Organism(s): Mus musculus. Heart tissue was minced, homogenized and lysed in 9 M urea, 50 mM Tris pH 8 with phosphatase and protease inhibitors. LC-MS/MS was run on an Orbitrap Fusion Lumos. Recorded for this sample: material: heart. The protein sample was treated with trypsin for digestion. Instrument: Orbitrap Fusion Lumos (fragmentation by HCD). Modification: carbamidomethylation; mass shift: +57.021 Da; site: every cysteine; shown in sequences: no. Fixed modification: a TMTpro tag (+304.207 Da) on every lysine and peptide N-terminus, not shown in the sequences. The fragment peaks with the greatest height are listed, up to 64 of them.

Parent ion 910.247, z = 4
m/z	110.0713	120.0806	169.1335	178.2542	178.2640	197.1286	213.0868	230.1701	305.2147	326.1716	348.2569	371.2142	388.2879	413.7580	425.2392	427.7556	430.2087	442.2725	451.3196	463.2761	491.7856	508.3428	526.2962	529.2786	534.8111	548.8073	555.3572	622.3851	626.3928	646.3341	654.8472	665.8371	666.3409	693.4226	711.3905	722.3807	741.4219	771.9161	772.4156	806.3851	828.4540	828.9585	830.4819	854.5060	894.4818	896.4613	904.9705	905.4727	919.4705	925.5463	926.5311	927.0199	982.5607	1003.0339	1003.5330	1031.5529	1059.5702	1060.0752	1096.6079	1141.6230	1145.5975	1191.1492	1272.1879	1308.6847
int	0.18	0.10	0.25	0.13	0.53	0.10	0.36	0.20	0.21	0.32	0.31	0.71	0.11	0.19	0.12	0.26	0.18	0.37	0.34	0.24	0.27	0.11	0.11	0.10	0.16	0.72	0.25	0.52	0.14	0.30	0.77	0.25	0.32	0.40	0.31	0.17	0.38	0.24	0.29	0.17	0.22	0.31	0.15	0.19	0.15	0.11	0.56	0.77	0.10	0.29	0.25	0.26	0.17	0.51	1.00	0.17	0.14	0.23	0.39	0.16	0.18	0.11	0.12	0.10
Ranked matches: unidentified
Observed mass: 3636.959 Da